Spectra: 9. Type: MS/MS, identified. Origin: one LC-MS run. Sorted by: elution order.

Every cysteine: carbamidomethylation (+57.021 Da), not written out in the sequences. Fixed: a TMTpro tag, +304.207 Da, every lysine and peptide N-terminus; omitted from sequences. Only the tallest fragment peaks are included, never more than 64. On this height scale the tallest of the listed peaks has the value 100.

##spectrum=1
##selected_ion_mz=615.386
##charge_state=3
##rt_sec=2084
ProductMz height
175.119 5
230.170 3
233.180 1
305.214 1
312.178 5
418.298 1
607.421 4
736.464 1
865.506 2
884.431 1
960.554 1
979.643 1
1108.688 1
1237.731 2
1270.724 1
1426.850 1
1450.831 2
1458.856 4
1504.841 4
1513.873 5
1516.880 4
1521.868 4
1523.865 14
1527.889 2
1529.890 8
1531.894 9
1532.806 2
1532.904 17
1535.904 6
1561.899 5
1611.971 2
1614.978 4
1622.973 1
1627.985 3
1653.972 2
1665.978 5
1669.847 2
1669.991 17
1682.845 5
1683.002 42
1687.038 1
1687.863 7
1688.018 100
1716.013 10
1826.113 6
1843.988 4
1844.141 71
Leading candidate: LKEEEKR
Posterior probability: 90%
Assignments: y(1) (175.119); whole tag (305.214); b(1) (418.298); y(2) (607.421); y(3) (736.464); y(4) (865.506); b(3) (979.643); b(4) (1108.688); b(5) (1237.731); y(6) (1426.850); precursor (1844.141)

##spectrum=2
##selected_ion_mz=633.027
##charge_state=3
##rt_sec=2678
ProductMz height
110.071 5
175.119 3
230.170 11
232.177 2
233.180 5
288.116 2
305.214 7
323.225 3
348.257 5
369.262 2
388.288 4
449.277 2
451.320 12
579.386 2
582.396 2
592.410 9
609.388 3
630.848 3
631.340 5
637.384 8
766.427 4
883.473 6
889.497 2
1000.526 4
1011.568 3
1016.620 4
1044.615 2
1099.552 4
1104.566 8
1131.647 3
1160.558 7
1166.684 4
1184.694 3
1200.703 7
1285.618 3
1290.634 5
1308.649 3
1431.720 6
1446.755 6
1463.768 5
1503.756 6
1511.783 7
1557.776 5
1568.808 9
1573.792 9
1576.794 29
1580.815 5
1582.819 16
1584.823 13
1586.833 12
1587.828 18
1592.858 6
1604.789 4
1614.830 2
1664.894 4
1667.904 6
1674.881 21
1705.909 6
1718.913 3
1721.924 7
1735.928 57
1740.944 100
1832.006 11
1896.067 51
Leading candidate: KCFSEGEK
Posterior probability: 90%
Assignments: whole tag (305.214); b(1)²⁺ (369.262); b(2)²⁺ (449.277); y(1) (451.320); b(5)²⁺ (630.848); y(3) (637.384); y(4) (766.427); y(6) (1000.526); a(3) (1016.620); b(3) (1044.615); b(4) (1131.647); y(7) (1160.558); b(7) (1446.755)

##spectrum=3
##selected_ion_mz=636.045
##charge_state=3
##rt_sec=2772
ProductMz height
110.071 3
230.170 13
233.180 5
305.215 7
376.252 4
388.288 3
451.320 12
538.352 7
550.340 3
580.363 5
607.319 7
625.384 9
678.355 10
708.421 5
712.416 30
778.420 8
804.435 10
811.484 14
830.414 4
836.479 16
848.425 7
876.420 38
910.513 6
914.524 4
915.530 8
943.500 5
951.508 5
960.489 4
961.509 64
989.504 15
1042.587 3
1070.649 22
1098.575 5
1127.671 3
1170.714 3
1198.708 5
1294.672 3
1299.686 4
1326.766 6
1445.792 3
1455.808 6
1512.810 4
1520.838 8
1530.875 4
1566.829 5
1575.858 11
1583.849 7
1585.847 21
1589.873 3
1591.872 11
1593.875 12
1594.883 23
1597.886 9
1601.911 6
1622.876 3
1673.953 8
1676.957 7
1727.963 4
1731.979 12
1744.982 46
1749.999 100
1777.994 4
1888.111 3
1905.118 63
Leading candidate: AKFDGAQEK
Posterior probability: 90%
Assignments: whole tag (305.215); b(1) (376.252); y(1) (451.320); y(2) (580.363); y(3) (708.421); y(5) (836.479); y(6) (951.508); b(4) (1070.649); y(7) (1098.575); b(5) (1127.671); a(6) (1170.714); b(6) (1198.708); b(7) (1326.766); b(8) (1455.808); y(8) (1530.875)

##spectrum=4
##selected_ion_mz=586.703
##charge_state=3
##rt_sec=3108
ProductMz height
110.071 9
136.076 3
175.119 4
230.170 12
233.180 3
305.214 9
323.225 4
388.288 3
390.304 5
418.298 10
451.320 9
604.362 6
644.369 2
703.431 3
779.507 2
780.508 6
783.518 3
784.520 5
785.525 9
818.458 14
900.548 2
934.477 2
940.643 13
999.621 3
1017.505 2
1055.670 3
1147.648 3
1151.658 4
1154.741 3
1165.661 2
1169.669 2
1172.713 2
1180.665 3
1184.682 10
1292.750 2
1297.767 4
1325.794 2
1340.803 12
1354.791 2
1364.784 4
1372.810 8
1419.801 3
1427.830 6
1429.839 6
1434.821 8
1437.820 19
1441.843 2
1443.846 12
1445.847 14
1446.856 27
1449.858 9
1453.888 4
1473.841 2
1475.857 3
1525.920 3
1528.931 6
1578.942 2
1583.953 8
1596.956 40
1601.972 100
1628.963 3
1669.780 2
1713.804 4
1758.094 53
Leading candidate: IGEVDGKK
Posterior probability: 90%
Assignments: whole tag (305.214); a(1) (390.304); b(1) (418.298); y(1) (451.320); b(3) (604.362); b(4) (703.431); b(5) (818.458); y(3) (940.643); y(4) (1055.670); y(5) (1154.741); y(7) (1340.803); precursor (1758.094)

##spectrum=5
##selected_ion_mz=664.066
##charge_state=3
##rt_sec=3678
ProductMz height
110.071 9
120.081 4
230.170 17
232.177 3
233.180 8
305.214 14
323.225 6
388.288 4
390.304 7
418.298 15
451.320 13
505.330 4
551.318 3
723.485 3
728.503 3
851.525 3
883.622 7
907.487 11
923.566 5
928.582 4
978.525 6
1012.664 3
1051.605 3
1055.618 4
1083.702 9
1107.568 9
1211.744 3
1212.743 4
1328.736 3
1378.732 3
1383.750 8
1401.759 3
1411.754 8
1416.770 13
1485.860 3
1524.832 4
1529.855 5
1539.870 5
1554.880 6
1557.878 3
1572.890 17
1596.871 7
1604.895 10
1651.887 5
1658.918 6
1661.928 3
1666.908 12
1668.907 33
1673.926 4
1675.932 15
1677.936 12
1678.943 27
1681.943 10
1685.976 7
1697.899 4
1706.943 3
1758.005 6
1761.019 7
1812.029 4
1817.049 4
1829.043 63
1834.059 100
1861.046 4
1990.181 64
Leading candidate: ISCLEAEKK
Posterior probability: 99%
Assignments: whole tag (305.214); a(1) (390.304); b(1) (418.298); y(1) (451.320); b(2) (505.330); y(2) (883.622); b(5) (907.487); b(6) (978.525); y(3) (1012.664); y(4) (1083.702); b(7) (1107.568); y(5) (1212.743); y(7) (1485.860); b(8) (1539.870); y(8)-H2O (1554.880); y(8) (1572.890); precursor (1990.181)

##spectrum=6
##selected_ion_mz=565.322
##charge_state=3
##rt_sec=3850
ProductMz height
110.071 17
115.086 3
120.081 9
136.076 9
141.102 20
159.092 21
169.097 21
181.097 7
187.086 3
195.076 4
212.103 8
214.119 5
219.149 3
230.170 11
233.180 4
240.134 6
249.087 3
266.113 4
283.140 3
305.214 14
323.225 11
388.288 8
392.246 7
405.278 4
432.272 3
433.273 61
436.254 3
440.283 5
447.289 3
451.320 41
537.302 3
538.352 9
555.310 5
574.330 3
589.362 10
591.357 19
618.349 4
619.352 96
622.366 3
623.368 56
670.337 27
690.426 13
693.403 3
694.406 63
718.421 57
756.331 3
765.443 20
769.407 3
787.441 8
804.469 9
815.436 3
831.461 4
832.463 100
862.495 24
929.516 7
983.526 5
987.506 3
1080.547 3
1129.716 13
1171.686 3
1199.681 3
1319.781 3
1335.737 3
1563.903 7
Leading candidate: QWVNPAAGDK
Posterior probability: 99%
Assignments: int(PA-CO) (141.102); immonium W (159.092); int(PA) (169.097); int(NP) (212.103); int(VN) (214.119); int(PAA) (240.134); int(NPA) (283.140); whole tag (305.214); a(1) (405.278); b(1) (433.273); y(1) (451.320); a(2) (591.357); b(2) (619.352); y(3) (623.368); a(3) (690.426); y(4) (694.406); b(3) (718.421); y(5) (765.443); a(4) (804.469); b(4)-NH3 (815.436); b(4) (832.463); y(6) (862.495); b(5) (929.516); b(6)-NH3 (983.526)

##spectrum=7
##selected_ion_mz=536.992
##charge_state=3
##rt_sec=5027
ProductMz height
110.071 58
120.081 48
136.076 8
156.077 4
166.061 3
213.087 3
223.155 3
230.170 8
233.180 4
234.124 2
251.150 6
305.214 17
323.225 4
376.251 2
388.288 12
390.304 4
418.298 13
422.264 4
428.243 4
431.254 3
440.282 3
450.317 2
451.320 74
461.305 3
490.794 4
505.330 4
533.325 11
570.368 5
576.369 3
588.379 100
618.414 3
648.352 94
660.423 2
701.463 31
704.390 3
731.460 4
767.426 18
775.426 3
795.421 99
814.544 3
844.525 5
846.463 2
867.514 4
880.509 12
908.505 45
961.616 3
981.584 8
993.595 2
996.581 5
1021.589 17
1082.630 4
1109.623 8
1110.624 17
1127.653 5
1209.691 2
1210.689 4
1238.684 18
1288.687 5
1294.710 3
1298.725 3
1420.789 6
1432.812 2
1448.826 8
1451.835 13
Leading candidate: IDDFILHK
Posterior probability: 99%
Assignments: immonium H (110.071); immonium F (120.081); int(LH-CO) (223.155); int(LH) (251.150); whole tag (305.214); a(1) (390.304); b(1) (418.298); y(1) (451.320); a(2) (505.330); b(2) (533.325); y(2)-H2O (570.368); y(2) (588.379); b(3) (648.352); y(3) (701.463); a(4) (767.426); b(4) (795.421); y(4) (814.544); a(5) (880.509); b(5) (908.505); y(5) (961.616); a(6) (993.595); b(6) (1021.589)

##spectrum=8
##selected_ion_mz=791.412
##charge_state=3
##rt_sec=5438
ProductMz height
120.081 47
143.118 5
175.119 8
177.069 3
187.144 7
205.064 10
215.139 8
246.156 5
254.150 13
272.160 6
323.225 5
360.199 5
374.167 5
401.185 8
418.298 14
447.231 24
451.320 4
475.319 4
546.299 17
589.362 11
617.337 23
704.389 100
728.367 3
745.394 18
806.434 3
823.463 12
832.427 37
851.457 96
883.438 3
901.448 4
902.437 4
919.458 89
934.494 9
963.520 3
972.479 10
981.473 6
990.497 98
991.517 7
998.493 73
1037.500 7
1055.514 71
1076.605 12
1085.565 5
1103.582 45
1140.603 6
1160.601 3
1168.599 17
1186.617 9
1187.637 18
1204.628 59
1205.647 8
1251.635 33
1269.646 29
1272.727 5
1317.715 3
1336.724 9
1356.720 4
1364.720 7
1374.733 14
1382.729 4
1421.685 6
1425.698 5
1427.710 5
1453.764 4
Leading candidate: LGNDFM[+15.9949]GLTLASSQAVSNAR
Posterior probability: 99%
Assignments: immonium F (120.081); y(1) (175.119); int(M[+15.9949]G-CO) (177.069); int(LT-CO) (187.144); int(M[+15.9949]G) (205.064); int(LT) (215.139); y(2) (246.156); int(GLT-H2O) (254.150); int(GLT) (272.160); y(3) (360.199); int(ASSQ) (374.167); b(1) (418.298); y(4) (447.231); b(2) (475.319); y(5) (546.299); b(3) (589.362); y(6) (617.337); b(4) (704.389); y(7)-NH3 (728.367); y(7) (745.394); a(5) (823.463); y(8) (832.427); b(5) (851.457); y(17)-H2O²⁺ (883.438); y(9)-H2O (901.448); y(9)-NH3 (902.437); y(9) (919.458); b(6)-CH4SO (934.494); y(10)-H2O (972.479); b(6)-NH3 (981.473); y(10) (990.497); b(7)-CH4SO (991.517); b(6) (998.493); b(7)-H2O (1037.500); b(7) (1055.514); y(11)-H2O (1085.565); y(11) (1103.582); a(8) (1140.603); b(8) (1168.599); y(12)-H2O (1186.617); y(12) (1204.628); b(9)-CH4SO (1205.647); b(9)-H2O (1251.635); b(9) (1269.646); y(13) (1317.715); y(14)-H2O (1356.720); b(10)-H2O (1364.720); y(14) (1374.733); b(10) (1382.729); b(11) (1453.764)

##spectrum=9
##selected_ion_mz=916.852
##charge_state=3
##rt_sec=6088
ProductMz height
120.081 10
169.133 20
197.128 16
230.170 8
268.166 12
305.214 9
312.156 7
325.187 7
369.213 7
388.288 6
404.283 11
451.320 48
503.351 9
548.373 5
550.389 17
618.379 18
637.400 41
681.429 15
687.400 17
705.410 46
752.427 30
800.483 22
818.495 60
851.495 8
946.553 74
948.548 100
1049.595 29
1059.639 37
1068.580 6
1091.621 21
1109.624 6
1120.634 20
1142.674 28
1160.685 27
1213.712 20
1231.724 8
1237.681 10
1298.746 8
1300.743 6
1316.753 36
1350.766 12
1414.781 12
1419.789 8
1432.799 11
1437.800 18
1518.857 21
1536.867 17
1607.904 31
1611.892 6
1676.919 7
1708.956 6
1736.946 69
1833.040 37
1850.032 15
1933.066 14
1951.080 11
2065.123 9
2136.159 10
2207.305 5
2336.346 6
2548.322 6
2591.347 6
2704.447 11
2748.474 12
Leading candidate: VVDSLQLTASNPVATPVDWK
Posterior probability: 99%
Assignments: int(PV-CO) (169.133); int(PV) (197.128); int(PVA) (268.166); whole tag (305.214); int(PVD) (312.156); int(PVAT) (369.213); b(1) (404.283); y(1) (451.320); b(2) (503.351); b(3) (618.379); y(2) (637.400); b(4)-H2O (687.400); b(4) (705.410); y(3) (752.427); b(5)-H2O (800.483); b(5) (818.495); y(4) (851.495); b(6) (946.553); y(5) (948.548); y(6) (1049.595); b(7) (1059.639); y(7) (1120.634); b(8)-H2O (1142.674); b(8) (1160.685); b(9)-H2O (1213.712); b(9) (1231.724); y(9)-H2O (1298.746); b(10)-H2O (1300.743); y(9) (1316.753); b(11)-H2O (1414.781); b(11) (1432.799); b(13)-NH3 (1611.892)

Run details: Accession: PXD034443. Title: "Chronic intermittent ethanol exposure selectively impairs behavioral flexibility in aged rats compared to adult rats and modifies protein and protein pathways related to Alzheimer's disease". Species of origin: Rattus norvegicus. The sample: material: hippocampus; time: young adult (8 weeks old at start); tmt mix: ethanol gavage and water gavage rats; fraction: 8. The proteins were cleaved with trypsin. Data acquired on Q Exactive HF.